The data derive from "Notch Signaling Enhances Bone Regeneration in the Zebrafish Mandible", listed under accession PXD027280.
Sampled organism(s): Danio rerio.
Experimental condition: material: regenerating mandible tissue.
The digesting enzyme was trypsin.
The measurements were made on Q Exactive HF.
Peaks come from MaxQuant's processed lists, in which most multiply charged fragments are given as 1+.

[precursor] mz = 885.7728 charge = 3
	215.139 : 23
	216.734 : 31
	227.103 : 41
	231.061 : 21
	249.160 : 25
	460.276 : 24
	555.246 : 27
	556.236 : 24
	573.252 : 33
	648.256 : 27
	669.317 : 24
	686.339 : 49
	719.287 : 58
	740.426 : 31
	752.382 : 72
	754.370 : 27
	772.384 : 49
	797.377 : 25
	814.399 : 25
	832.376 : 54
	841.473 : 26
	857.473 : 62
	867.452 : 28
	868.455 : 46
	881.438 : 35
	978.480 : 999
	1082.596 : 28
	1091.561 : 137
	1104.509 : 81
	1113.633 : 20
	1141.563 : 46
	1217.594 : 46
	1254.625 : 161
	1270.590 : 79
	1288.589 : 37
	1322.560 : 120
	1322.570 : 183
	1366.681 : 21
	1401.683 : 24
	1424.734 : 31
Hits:
1. ITDENLQSQTTGLYIPEYEEALK | 99%
Mods: none; Theoretical neutral mass: 2654.2963 Da; Bond coverage: 10 of 22; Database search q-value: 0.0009; From protein: Electron transfer flavoprotein-ubiquinone oxidoreductase (etfdh, Q66I16); Protein positions: 418-440
Fragment ions: y4 at 460.276, y6 at 752.382, y8 at 978.480, y9 at 1091.561, y10 at 1254.625, y12 at 1424.734, b2 at 215.139, b5 at 573.252, b6 at 686.339, b7 at 814.399, b13 at 1401.683, b5-H2O at 555.246, b6-NH3 at 669.317, b7-NH3 at 797.377, b12-H2O at 1270.590, internal PE at 227.103, internal PEYEE at 648.256, internal PEYEEA at 719.287